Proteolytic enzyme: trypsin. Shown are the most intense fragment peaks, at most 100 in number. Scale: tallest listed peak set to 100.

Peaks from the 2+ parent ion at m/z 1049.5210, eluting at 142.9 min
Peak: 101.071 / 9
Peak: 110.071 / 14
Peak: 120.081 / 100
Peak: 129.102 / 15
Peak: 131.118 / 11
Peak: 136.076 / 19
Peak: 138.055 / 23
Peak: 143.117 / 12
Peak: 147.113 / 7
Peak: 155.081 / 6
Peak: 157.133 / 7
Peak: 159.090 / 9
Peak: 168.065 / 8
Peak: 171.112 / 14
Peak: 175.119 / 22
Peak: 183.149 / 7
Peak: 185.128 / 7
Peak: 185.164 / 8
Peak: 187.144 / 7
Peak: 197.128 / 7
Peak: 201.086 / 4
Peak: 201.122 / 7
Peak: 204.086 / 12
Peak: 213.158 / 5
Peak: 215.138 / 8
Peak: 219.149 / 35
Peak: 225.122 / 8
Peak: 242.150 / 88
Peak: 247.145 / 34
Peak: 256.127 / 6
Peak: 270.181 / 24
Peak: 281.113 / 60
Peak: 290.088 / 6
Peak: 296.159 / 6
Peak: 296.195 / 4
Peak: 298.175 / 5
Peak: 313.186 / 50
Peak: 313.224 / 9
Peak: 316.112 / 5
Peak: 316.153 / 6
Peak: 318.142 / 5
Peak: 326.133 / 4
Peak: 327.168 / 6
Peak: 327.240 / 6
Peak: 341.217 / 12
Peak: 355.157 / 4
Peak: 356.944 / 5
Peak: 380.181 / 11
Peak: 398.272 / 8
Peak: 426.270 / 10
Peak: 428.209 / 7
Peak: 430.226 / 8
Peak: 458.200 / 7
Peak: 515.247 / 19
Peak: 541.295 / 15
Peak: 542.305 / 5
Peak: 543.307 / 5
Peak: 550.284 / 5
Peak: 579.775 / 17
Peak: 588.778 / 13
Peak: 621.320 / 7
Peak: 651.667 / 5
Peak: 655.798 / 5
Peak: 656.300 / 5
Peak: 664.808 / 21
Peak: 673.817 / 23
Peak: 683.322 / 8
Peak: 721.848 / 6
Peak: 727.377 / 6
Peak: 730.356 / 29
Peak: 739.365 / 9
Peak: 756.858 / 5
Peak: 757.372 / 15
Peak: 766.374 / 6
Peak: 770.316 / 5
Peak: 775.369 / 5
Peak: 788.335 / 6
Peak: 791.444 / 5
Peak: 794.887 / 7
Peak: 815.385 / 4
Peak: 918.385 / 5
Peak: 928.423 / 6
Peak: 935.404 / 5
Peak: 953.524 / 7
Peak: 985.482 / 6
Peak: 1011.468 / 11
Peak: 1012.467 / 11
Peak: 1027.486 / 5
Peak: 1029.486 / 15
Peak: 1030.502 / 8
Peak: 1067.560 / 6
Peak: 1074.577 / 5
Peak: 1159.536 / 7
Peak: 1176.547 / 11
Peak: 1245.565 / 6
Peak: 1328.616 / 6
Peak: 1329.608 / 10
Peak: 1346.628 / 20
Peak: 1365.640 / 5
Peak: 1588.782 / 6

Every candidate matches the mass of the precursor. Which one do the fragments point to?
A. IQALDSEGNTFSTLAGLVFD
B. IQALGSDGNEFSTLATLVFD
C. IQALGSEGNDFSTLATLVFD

A fits best. Tally of matched b and y ions: 12 for A, 5 for B and 5 for C.

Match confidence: 99%
Explained peaks:
120.081: imm(F)
242.150: b2
281.113: y2
313.186: b3
270.181: internal GLV
1346.628: b13-H2O
1029.486: b10
541.295: b5
757.372: b7
341.217: internal AGLV
380.181: y3
1012.467: b10-NH3
1176.547: b11
1011.468: b10-H2O
426.270: b4
739.365: b7-H2O
101.071: imm(Q)
398.272: a4
225.122: b2-NH3
1159.536: b11-NH3
621.320: y6
928.423: b9
1245.565: b12-H2O
296.159: b3-NH3
550.284: y5